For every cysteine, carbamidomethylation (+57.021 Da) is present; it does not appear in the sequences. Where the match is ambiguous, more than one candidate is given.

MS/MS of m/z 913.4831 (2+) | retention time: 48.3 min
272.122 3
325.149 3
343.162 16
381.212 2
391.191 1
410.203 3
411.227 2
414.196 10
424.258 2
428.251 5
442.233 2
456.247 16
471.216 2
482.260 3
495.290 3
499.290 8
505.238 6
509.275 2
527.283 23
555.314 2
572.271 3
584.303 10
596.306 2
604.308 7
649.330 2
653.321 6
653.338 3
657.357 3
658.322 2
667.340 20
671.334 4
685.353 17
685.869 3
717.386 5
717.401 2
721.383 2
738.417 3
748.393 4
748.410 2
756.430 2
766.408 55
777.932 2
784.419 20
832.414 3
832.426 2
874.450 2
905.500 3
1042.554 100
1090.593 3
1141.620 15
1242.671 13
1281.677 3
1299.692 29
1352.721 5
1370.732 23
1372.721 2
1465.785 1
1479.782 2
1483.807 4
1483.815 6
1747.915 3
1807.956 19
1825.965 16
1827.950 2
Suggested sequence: GDVAIAGTVPLDIVNESR, probability 99%
PTMs: none; Formula: C78H132N22O28; Precursor error: -3.6 ppm; Intensity explained: 81%; Bond coverage: 12 of 17; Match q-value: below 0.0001; Protein match: Right-handed parallel beta-helix repeat-containing protein (D1632_18045, A0A3M7L648); Residues: 442-459; Precursor neutral mass: 1824.952 Da
Interpreted peaks: 1042.554: y9 | 766.408: b9-H2O | 1299.692: y12 | 1370.732: y13 | 527.283: b6 | 784.419: b9 | 667.340: b8-H2O | 685.353: b8 | 456.247: b5 | 1825.965: precursor | 343.162: b4 | 1141.620: y10 | 1242.671: y11 | 584.303: b7 | 499.290: a6 | 604.308: y5 | 505.238: y4 | 1483.815: y14 | 1352.721: y13-H2O | 717.386: y6 | 428.251: a5 | 832.414: y7 | 272.122: b3 | 1281.677: y12-H2O | 685.869: y13 2+ | 325.149: b4-H2O | 657.357: a8 | 777.932: y15 2+ | 509.275: b6-H2O | 756.430: a9 | 442.233: internal-DIVN | 391.191: y3

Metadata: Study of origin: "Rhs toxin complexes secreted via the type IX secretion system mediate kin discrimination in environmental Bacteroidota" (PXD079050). The sample is from Chryseobacterium nematophagum. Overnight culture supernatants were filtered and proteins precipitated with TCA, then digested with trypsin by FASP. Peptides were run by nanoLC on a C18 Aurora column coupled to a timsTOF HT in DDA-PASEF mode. Sample details: material: culture supernatant (secreted proteins); genotype: wild type; time: overnight culture; extract: TCA precipitation. Proteins were cut into peptides with trypsin. MS instrument: timsTOF HT.